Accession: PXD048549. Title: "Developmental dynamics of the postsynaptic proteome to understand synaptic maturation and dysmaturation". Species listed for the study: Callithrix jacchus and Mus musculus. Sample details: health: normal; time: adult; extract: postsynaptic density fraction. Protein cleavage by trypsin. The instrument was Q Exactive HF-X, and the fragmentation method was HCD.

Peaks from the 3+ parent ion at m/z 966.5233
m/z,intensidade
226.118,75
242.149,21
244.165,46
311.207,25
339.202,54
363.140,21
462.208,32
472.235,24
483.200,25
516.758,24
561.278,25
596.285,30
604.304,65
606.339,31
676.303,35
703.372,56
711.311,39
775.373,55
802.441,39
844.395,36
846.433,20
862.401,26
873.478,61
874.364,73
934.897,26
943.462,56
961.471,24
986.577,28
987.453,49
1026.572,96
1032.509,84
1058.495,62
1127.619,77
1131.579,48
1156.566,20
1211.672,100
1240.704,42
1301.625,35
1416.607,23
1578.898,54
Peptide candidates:
1) [-17.0265]-QNHVVDVSVAVSTPAGLITPIVFNAHTK, probability 0.90
Modifications: cyclisation to pyroglutamate on the N-terminus | Monoisotopic mass: 2896.5447 Da | Precursor mass error: +1.2 ppm | Intensity explained: 52% | Backbone bonds with an ion: 13 of 27 | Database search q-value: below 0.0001 | Protein: Acetyltransferase component of pyruvate dehydrogenase complex (DLAT, U3CZZ0) | Position in protein: 505-532 | Neutral mass: 2896.548 Da | Order taken from the database: Q1-H3, S12-T13, P14-L17, P20-K28
Marked peaks:
226.118,internal PAG
242.149,internal AGL
339.202,internal PAGL
363.140,b_3
462.208,b_4
472.235,b_9-H2O^2
516.758,b_10^2
561.278,b_5
676.303,b_6
775.373,b_7
844.395,b_8-H2O
862.401,b_8
943.462,b_9-H2O
961.471,b_9
1026.572,y_9
1032.509,b_10
1127.619,y_10
1131.579,b_11
1240.704,y_11
1578.898,y_15